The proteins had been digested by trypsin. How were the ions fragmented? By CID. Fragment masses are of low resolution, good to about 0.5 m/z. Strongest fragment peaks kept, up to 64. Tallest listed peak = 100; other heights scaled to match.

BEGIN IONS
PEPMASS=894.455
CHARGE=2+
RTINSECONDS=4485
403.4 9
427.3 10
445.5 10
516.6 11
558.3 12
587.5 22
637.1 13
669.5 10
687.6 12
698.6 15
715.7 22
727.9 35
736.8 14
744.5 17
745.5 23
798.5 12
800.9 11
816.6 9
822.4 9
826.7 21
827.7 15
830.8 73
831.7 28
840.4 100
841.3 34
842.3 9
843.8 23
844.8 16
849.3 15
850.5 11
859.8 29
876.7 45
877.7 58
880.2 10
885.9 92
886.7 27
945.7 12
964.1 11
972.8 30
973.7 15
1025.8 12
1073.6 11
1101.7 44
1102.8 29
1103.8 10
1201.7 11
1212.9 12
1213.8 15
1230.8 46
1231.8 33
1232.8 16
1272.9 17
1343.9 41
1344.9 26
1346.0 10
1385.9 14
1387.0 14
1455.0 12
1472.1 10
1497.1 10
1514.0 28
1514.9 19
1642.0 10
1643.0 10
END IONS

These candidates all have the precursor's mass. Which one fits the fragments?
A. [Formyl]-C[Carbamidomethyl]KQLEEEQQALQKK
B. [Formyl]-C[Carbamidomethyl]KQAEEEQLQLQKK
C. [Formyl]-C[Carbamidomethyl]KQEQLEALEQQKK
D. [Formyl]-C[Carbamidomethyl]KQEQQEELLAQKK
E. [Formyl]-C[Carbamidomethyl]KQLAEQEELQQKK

Answer: A
b and y ions matched to peaks: 24 for A, 13 for B, 11 for C, 12 for D and 12 for E.

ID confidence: fairly high
Peak annotations:
- 403.4: y3
- 427.3: b3-H2O
- 445.5: b3
- 516.6: y4
- 587.5: y5
- 637.1: b10^2+
- 669.5: b5-H2O
- 687.6: b5
- 698.6: y6-NH3
- 715.7: y6
- 736.8: y12^2+
- 798.5: b6-H2O
- 800.9: y13^2+
- 816.6: b6
- 826.7: y7-NH3
- 843.8: y7
- 844.8: y7 iso1
- 885.9: precursor-H2O^2+
- 945.7: b7
- 972.8: y8
- 973.7: y8 iso1
- 1073.6: b8
- 1101.7: y9
- 1102.8: y9 iso1
- 1201.7: b9
- 1212.9: y10-H2O
- 1213.8: y10-NH3
- 1230.8: y10
- 1231.8: y10 iso1
- 1272.9: b10
- 1343.9: y11
- 1344.9: y11 iso1
- 1385.9: b11
- 1387.0: b11 iso1
- 1455.0: y12-NH3
- 1472.1: y12
- 1514.0: b12
- 1514.9: b12 iso1
- 1642.0: b13
- 1643.0: b13 iso1